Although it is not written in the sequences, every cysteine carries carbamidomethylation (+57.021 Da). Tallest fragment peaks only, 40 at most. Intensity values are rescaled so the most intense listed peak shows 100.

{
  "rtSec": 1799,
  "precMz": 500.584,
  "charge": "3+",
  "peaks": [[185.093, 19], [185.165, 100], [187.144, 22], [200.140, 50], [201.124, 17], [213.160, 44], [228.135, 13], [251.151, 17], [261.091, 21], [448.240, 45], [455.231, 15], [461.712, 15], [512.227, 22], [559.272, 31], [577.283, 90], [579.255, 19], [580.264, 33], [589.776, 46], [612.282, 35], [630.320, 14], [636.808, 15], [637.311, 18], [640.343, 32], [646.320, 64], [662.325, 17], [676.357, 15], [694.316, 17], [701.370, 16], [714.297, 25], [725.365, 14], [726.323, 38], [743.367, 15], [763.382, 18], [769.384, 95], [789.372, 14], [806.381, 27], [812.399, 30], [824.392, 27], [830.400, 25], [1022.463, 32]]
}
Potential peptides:
1. NIIHGSDSVESAE(me)K - 85%
Modifications: methylation on E13
Molecular formula: C62H102N18O25
Backbone bonds with an ion: 7 of 13
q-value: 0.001
From protein: Nucleoside diphosphate kinase A (NME1, P15531)
Location: 115-128
Protein's organism: Homo sapiens
Neutral mass: 1498.730 Da
Fragment ions:
- 448.240: y4
- 577.283: y5
- 676.357: y6
- 763.382: y7
- 1022.463: y10
- 580.264: y11++
- 636.808: y12++
- 228.135: b2
- 824.392: b8
- 559.272: y5-H2O
- 806.381: b8-H2O
- 200.140: a2
- 637.311: y12++ M+1

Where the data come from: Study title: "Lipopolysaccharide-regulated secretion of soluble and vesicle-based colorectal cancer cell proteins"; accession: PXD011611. Species: Homo sapiens. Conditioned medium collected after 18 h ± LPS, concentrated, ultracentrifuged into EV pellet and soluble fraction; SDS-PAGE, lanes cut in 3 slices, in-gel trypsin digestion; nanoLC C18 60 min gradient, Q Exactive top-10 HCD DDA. Recorded for this sample: health: colorectal cancer. Digestion enzyme: trypsin. Instrument and fragmentation method: Q Exactive, HCD.